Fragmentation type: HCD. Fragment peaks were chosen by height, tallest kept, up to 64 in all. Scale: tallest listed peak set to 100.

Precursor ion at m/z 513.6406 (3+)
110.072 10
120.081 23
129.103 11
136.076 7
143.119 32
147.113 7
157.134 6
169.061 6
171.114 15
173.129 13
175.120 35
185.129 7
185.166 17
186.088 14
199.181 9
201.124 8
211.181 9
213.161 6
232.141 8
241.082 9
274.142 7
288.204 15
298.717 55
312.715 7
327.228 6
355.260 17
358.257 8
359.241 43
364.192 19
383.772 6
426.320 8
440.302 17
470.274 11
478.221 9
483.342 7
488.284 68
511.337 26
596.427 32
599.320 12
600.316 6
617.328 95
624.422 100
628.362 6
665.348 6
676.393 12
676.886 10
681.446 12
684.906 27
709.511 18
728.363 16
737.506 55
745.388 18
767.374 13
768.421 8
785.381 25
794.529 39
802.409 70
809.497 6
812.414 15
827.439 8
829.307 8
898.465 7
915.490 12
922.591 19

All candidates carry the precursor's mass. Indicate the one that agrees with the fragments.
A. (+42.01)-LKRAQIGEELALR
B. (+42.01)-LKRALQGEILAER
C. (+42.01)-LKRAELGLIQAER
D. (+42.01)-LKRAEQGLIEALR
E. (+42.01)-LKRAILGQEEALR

Option E.

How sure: confident, 98%
Peak annotations:
624.422  b(5)
617.328  y(5)
802.409  y(7)
488.284  y(4)
737.506  b(6)
359.241  y(3)
794.529  b(7)
175.120  y(1)
596.427  a(5)
143.119  int(LG-CO)
511.337  b(4)
785.381  y(7)-NH3
364.192  y(6)-H2O 2+
922.591  b(8)
709.511  a(6)
745.388  y(6)
440.302  b(3)
728.363  y(6)-NH3
288.204  y(2)
171.114  int(LG)
186.088  int(GQ)
599.320  y(5)-H2O
915.490  y(8)
470.274  y(4)-H2O
898.465  y(8)-NH3
185.129  int(AI)
312.715  b(5) 2+
483.342  a(4)
628.362  y(11) 2+
157.134  int(AI-CO)